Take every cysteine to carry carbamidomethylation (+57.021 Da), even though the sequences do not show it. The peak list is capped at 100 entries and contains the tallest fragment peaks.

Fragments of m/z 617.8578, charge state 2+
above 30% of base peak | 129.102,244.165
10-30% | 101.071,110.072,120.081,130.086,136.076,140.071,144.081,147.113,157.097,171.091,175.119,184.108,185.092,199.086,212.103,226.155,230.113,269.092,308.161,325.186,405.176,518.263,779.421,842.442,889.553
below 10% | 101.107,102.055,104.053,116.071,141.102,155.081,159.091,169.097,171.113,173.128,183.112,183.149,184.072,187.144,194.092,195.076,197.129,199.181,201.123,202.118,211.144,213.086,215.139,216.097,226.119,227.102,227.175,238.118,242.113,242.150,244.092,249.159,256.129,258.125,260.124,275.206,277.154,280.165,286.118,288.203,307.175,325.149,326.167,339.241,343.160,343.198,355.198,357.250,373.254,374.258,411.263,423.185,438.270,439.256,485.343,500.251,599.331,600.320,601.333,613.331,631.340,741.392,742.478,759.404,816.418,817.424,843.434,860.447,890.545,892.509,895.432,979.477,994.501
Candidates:
1. QTLLYSATIPK, confident
Monoisotopic mass: 1233.6969 Da
Precursor mass error: +3.4 ppm
Matched intensity: 45%
Cleavages seen: 6 of 10
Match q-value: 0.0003
Protein: ATP-dependent RNA helicase cyt-19, mitochondrial (cyt-19, Q1K8F7)
Protein positions: 271-281
Organism: Neurospora crassa
Residues the ladder does not order: Q1-T2, Y5-T8
Matched peaks: 101.07: a1, 101.11: Imm-K, 129.10: y1-H2O, 130.09: y1-NH3, 136.08: Imm-Y, 147.11: y1, 202.12: a2, 212.10: b2-H2O, 213.09: b2-NH3, 226.16: y2-H2O, 230.11: b2, 242.11: int(SAT-H2O), 244.17: y2, 260.12: int(SAT), 325.19: b3-H2O, 326.17: b3-NH3, 339.24: y3-H2O, 343.20: b3, 357.25: y3, 423.19: int(YSAT), 438.27: b4-H2O, 439.26: b4-NH3, 599.33: y6-NH3, 601.33: b5-H2O, 759.40: b7-H2O, 779.42: y7, 860.45: b8-H2O, 892.51: y8

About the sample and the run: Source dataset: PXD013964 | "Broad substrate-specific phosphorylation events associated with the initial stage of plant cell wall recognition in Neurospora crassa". The sample was sourced from Neurospora crassa. Sample details: strain: FGSC 2489; genotype: wild type; medium: Vogel's salts, pre-grown on 2% sucrose; treatment: glucomannodextrins; dose: 2 mM; time: 2 minute. Digestion enzyme: trypsin. Instrument: Q Exactive.